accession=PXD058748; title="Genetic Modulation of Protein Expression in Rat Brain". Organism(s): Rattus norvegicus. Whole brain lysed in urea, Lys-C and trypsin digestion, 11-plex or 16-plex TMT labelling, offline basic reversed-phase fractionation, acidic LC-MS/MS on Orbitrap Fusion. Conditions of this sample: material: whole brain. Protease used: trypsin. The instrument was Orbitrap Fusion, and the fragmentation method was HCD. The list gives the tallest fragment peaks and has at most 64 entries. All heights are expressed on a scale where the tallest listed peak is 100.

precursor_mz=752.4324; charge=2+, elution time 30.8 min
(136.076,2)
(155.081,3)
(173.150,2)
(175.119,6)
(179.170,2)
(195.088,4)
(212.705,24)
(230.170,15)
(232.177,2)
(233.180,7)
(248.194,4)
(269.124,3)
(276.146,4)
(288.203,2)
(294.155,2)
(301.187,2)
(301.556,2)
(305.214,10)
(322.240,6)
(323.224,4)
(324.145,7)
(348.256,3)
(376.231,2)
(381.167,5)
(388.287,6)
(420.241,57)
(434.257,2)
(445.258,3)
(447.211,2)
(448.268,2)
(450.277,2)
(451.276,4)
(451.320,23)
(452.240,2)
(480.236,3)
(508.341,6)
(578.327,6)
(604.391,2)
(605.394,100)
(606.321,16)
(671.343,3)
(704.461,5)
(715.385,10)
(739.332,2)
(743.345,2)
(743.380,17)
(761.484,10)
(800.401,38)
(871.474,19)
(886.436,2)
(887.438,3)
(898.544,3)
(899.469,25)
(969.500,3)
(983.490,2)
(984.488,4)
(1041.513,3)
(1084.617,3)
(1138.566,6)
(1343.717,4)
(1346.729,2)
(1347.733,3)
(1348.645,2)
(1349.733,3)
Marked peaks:
605.394,y3
420.241,b1
800.401,b4
899.469,b5
451.320,y1
871.474,a5
743.380,b3
606.321,b2
715.385,a3
761.484,y5
305.214,tag ion
324.145,int. WH
508.341,y2
578.327,a2
704.461,y4
381.167,int. WHG
195.088,int. HG
155.081,int. PG
1084.617,y7
898.544,y6
480.236,int. WHGV
294.155,int. HGV
Proposed peptide: (+304.21)-DWHGVPGK(+304.21) (near certain)
Error: +0.8 ppm
Matched intensity: 70%
Backbone bonds with an ion: 7 of 7
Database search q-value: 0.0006
From protein: Aa1018 (Vtn, Q7TQ11)
Taxon: Rattus norvegicus
Measured neutral mass: 1502.850 Da